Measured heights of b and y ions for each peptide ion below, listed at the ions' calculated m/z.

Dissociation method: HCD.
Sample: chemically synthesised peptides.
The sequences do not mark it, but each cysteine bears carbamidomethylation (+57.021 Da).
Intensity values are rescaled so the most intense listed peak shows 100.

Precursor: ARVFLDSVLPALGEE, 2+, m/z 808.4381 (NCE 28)
(1001.578,100) (b9)
(615.298,92) (y6)
(1169.668,21) (b11)
(888.494,21) (b8)
(447.209,17) (y4)
(1282.752,17) (b12)
(148.060,13) (y1)
(728.383,12) (y7)
(334.124,11) (y3)
(549.819,10) (b10(2+))
(501.293,9) (b9(2+))
(585.338,8) (b11(2+))
(1339.773,7) (b13)
(702.393,7) (b6)
(277.103,7) (y2)
(641.880,4) (b12(2+))
(444.751,3) (b8(2+))
(587.366,3) (b5)
(670.390,3) (b13(2+))
(789.425,3) (b7)
(474.282,2) (b4)
(518.246,2) (y5)
(1468.816,1) (b14)
(734.912,1) (b14(2+))
(327.214,1) (b3)
(228.146,1) (b2)
(1098.631,1) (b10)
(395.216,1) (b7(2+))
(827.451,1) (y8)

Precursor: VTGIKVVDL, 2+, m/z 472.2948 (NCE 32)
(201.123,100) (b2)
(743.466,92) (y7)
(598.392,88) (b6)
(844.514,70) (y8)
(132.102,70) (y1)
(247.129,61) (y2)
(499.324,61) (b5)
(573.361,46) (y5)
(812.488,39) (b8)
(697.461,25) (b7)
(371.229,14) (b4)
(686.445,12) (y6)
(258.145,9) (b3)
(346.197,5) (y3)

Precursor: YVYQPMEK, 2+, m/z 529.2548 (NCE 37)
(504.249,100) (y4)
(276.155,16) (y2)
(795.371,15) (y6)
(263.139,12) (b2)
(407.196,9) (y3)
(147.113,3) (y1)
(894.439,3) (y7)
(632.307,2) (y5)
(426.202,1) (b3)
(554.261,1) (b4)
(398.189,1) (y6(2+))

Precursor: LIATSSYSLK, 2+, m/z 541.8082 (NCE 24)
(856.441,100) (y8)
(227.175,36) (b2)
(785.404,16) (y7)
(684.356,8) (y6)
(298.213,6) (b3)
(969.525,5) (y9)
(597.324,2) (y5)
(399.260,2) (b4)
(485.266,1) (y9(2+))
(347.229,1) (y3)
(510.292,1) (y4)
(428.724,1) (y8(2+))
(147.113,1) (y1)
(260.197,1) (y2)
(393.206,1) (y7(2+))
(486.292,1) (b5)
(823.420,1) (b8)

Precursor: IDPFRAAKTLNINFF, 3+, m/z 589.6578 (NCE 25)
(727.909,100) (b13(2+))
(166.086,88) (y1)
(769.928,73) (y13(2+))
(229.118,53) (b2)
(801.444,52) (b14(2+))
(313.155,48) (y2)
(614.346,31) (b11(2+))
(670.888,25) (b12(2+))
(771.415,12) (b7)
(827.441,11) (y14(2+))
(557.324,8) (b10(2+))
(500.782,3) (b9(2+))
(629.341,3) (b5)
(899.510,3) (b8)
(427.198,2) (y3)
(540.282,2) (y4)
(1113.641,2) (b10)
(700.378,1) (b6)

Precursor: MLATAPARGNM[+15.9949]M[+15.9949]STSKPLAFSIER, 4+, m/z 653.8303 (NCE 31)
(790.063,100) (y22(3+))
(245.132,98) (b2)
(932.520,92) (y8)
(709.022,60) (y19(3+))
(766.384,46) (y21(3+))
(316.169,31) (b3)
(732.692,28) (b21(3+))
(732.702,28) (y20(3+))
(466.764,26) (y8(2+))
(722.383,20) (y6)
(651.346,14) (y5)
(175.119,13) (y1)
(827.758,12) (y23(3+))
(654.658,9) (b19(3+))
(504.278,8) (y4)
(835.467,8) (y7)
(530.811,7) (y9(2+))
(417.217,6) (b4)
(703.681,6) (b20(3+))
(1063.030,5) (y19(2+))
(1147.647,5) (y10)
(488.254,4) (b5)
(1060.615,4) (y9)
(668.367,4) (y12(2+))
(813.401,3) (b23(3+))
(565.776,3) (b11(2+))
(815.402,3) (y14(2+))
(624.851,3) (y11(2+))
(770.387,2) (b22(3+))
(741.885,2) (y13(2+))
(304.162,2) (y2)
(676.672,2) (y18(3+))
(1130.545,2) (b11)
(574.327,1) (y10(2+))

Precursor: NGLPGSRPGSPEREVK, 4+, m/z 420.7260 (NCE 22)
(465.916,100) (y13(3+))
(285.156,6) (b3)
(172.072,4) (b2)
(698.371,3) (y13(2+))
(503.611,3) (y14(3+))
(433.565,2) (y12(3+))
(649.844,2) (y12(2+))
(522.618,2) (y15(3+))
(246.181,2) (y2)
(621.333,1) (y11(2+))
(147.113,1) (y1)
(379.214,1) (y6(2+))
(414.558,1) (y11(3+))
(499.767,1) (y9(2+))
(266.166,1) (y4(2+))
(757.420,1) (y6)
(511.930,1) (b15(3+))
(382.208,1) (b4)

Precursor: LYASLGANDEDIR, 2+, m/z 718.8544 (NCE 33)
(889.401,100) (y8)
(288.203,58) (y2)
(277.155,52) (b2)
(1160.554,49) (y11)
(1089.517,36) (y10)
(1002.485,24) (y9)
(832.380,17) (y7)
(761.342,14) (y6)
(532.273,12) (y4)
(348.192,11) (b3)
(175.119,9) (y1)
(435.224,7) (b4)
(647.299,6) (y5)
(403.230,4) (y3)
(1323.618,4) (y12)
(501.746,2) (y9(2+))
(548.308,1) (b5)

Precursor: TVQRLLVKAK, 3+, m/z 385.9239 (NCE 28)
(478.324,100) (y8(2+))
(527.858,36) (y9(2+))
(469.811,18) (b8(2+))
(218.150,14) (y2)
(201.123,9) (b2)
(445.313,9) (y4)
(147.113,8) (y1)
(346.245,7) (y3)
(414.295,5) (y7(2+))
(810.520,5) (b7)
(598.367,4) (b5)
(558.397,4) (y5)
(485.283,3) (b4)
(243.145,2) (b4(2+))
(711.451,2) (b6)
(671.481,2) (y6)
(299.687,1) (b5(2+))

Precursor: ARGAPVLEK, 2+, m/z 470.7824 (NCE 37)
(552.325,100) (b6)
(665.409,43) (b7)
(147.113,38) (y1)
(227.132,33) (b5(2+))
(356.204,19) (b4)
(794.452,17) (b8)
(276.155,15) (y2)
(389.239,8) (y3)
(228.146,6) (b2)
(453.257,5) (b5)
(585.361,2) (y5)
(713.419,2) (y7)
(276.666,2) (b6(2+))
(357.213,2) (y7(2+))
(285.167,2) (b3)
(333.208,1) (b7(2+))
(178.606,1) (b4(2+))
(488.308,1) (y4)
(397.730,1) (b8(2+))
(656.398,1) (y6)
(435.264,1) (y8(2+))

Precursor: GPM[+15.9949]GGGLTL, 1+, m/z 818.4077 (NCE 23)
(586.265,100) (b7)
(687.313,61) (b8)
(473.181,22) (b6)
(416.160,16) (b5)
(302.117,11) (b3)
(359.138,10) (b4)
(664.333,9) (y7)
(517.298,9) (y6)
(761.386,4) (y8)
(233.150,1) (y2)
(155.081,1) (b2)

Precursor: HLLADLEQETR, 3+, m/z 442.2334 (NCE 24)
(550.298,100) (b5)
(533.268,92) (y4)
(663.382,52) (b6)
(405.209,34) (y3)
(662.310,27) (y5)
(276.167,26) (y2)
(251.150,18) (b2)
(792.425,12) (b7)
(435.271,10) (b4)
(175.119,9) (y1)
(364.234,8) (b3)
(267.138,6) (y4(2+))
(332.195,2) (b6(2+))
(396.716,1) (b7(2+))
(275.653,1) (b5(2+))
(331.659,1) (y5(2+))
(388.201,1) (y6(2+))

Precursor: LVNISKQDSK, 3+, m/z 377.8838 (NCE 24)
(460.246,100) (y8(2+))
(509.780,24) (y9(2+))
(234.145,16) (y2)
(692.357,13) (y6)
(213.160,7) (b2)
(403.224,7) (y7(2+))
(147.113,6) (y1)
(477.230,3) (y4)
(346.682,2) (y6(2+))